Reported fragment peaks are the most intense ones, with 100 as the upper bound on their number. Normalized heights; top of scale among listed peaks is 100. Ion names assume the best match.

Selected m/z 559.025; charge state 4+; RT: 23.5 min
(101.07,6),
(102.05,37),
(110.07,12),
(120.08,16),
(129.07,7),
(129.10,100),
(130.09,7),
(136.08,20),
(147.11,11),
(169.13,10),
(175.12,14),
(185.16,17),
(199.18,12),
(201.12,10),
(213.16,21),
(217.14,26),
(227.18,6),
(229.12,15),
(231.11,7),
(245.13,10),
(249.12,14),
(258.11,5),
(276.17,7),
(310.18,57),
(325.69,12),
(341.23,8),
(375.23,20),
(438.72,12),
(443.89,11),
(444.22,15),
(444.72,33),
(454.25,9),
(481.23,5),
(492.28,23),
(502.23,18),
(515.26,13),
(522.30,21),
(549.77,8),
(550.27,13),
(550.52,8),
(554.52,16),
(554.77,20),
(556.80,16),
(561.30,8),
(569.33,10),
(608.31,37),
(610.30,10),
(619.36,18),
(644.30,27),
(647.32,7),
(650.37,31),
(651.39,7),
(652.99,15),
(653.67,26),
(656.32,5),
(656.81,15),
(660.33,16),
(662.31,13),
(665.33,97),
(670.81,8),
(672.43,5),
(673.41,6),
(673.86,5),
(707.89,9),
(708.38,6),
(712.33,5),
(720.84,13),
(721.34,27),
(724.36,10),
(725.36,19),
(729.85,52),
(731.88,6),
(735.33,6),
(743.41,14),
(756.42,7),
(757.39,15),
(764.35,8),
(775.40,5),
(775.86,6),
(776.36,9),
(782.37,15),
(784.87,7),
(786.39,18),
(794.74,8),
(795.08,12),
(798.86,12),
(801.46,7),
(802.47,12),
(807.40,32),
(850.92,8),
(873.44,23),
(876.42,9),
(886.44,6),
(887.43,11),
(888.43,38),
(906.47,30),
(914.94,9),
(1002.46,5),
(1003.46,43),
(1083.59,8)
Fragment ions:
- GA-CO internal, 101.07
- a1, 102.05
- H immonium, 110.07
- F immonium, 120.08
- GA internal, 129.07
- y1, 175.12
- LS internal, 201.12
- PF-CO internal, 217.14
- PF internal, 245.13
- a2, 249.12
- GAE internal, 258.11
- FK internal, 276.17
- y5²⁺, 310.18
- y3, 375.23
- y11³⁺, 443.89
- b4-H2O, 444.22
- y8²⁺, 492.28
- b5-H2O, 515.26
- y4, 522.30
- prec-H2O⁴⁺, 554.52
- prec-NH3⁴⁺, 554.77
- y9²⁺, 556.80
- y10²⁺, 608.31
- y16³⁺, 610.30
- y5, 619.36
- b6-H2O, 644.30
- y17³⁺, 652.99
- y11-H2O²⁺, 656.32
- y11-NH3²⁺, 656.81
- b6, 662.31
- y11²⁺, 665.33
- y12-H2O²⁺, 720.84
- y12-NH3²⁺, 721.34
- y12²⁺, 729.85
- b7-H2O, 757.39
- b7, 775.40
- y13²⁺, 786.39
- b14-H2O²⁺, 798.86
- y14²⁺, 850.92
- y16²⁺, 914.94
Candidates:
1) EFKGAELENCEARHPFLSR - 99%
Elemental formula: C97H149N29O30S | Monoisotopic mass: 2232.0746 Da | Explained intensity: 48% | Cleavages seen: 13 of 18 | From protein: Isoleucine--tRNA ligase (ileS, B2UM84) | Residues: 291-309 | Observed mass: 2232.071 Da

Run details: The sample is from Akkermansia muciniphila ATCC BAA-835. Sample details: strain: MucT (ATCC BAA-835); material: cells; medium: basal medium; treatment: vehicle control; time: 12 h. For digestion, trypsin was used. These are HCD spectra acquired on Orbitrap Exploris 480.